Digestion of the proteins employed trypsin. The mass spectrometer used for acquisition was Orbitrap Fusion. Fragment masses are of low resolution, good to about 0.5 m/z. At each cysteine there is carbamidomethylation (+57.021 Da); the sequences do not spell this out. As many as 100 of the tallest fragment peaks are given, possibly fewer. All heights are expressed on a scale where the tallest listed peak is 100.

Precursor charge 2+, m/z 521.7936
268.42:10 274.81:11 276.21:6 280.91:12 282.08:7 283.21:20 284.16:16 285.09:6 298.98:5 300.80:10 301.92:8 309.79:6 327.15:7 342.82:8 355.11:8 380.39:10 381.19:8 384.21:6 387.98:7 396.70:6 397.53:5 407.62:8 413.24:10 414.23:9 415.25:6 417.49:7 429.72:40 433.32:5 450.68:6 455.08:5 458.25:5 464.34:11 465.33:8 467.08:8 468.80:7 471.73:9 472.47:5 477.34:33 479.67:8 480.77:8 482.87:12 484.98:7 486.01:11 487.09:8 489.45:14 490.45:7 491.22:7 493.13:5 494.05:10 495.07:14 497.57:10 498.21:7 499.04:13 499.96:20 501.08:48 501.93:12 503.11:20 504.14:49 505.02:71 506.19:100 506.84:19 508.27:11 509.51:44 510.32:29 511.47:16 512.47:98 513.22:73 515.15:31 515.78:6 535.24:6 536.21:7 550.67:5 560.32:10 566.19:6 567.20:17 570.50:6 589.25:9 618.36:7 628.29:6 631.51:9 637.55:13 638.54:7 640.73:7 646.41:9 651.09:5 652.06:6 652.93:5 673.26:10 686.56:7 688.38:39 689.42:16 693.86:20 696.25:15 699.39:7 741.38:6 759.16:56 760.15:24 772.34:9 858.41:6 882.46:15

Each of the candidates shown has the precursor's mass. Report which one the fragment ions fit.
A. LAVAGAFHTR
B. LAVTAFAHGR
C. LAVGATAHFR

LAVAGAFHTR, candidate A.

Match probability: 0.99
Matched peaks: 276.21 (y2), 413.24 (y3), 560.32 (y4), 688.38 (y6), 759.16 (y7), 380.39 (y7^2), 858.41 (y8), 429.72 (y8^2), 355.11 (b4), 741.38 (y7-18), 327.15 (a4), 512.47 (precursor-18^2), 689.42 (y6 iso1), 760.15 (y7 iso1)